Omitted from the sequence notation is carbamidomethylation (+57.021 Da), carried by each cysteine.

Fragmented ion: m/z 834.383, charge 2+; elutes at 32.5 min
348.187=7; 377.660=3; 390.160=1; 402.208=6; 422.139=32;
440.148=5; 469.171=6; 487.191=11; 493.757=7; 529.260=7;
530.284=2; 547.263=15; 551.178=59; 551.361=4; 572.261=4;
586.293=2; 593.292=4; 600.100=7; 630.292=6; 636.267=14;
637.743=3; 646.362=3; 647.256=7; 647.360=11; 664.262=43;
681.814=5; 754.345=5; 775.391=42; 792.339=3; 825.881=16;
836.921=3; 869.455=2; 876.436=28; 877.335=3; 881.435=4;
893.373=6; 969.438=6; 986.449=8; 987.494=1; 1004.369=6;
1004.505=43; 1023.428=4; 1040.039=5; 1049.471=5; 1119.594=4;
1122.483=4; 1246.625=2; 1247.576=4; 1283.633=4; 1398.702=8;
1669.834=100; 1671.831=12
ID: (-17.03)-QYM(+15.99)EIQTEVQANSK [0.99]
Modified residues: cyclisation to pyroglutamate on the N-terminus and oxidation on M3
Molecular formula: C70H110N18O27S
Share of listed intensity explained: 51%
Bond coverage: 7 of 13
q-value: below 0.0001
Annotated peaks:
348.187=7 "y3"; 377.660=3 "unknown"; 390.160=1 "unknown"; 402.208=6 "unknown"; 422.139=32 "b3";
440.148=5 "int(YM(+15.99)E)"; 469.171=6 "unknown"; 487.191=11 "unknown"; 493.757=7 "y9-H2O++"; 529.260=7 "unknown";
530.284=2 "unknown"; 547.263=15 "unknown"; 551.178=59 "b4"; 551.361=4 "unknown"; 572.261=4 "unknown";
586.293=2 "unknown"; 593.292=4 "unknown"; 600.100=7 "unknown"; 630.292=6 "unknown"; 636.267=14 "a5";
637.743=3 "unknown"; 646.362=3 "y6"; 647.256=7 "unknown"; 647.360=11 "unknown"; 664.262=43 "b5";
681.814=5 "unknown"; 754.345=5 "unknown"; 775.391=42 "y7"; 792.339=3 "b6"; 825.881=16 "prec-NH3++";
836.921=3 "unknown"; 869.455=2 "unknown"; 876.436=28 "y8"; 877.335=3 "unknown"; 881.435=4 "unknown";
893.373=6 "b7"; 969.438=6 "unknown"; 986.449=8 "unknown"; 987.494=1 "unknown"; 1004.369=6 "unknown";
1004.505=43 "y9"; 1023.428=4 "unknown"; 1040.039=5 "unknown"; 1049.471=5 "unknown"; 1119.594=4 "unknown";
1122.483=4 "unknown"; 1246.625=2 "y11"; 1247.576=4 "unknown"; 1283.633=4 "unknown"; 1398.702=8 "unknown";
1669.834=100 "unknown"; 1671.831=12 "unknown"

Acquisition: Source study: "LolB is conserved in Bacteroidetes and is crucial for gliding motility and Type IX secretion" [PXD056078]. Source species: Flavobacterium johnsoniae. Enzyme: trypsin. Instrument: timsTOF Pro.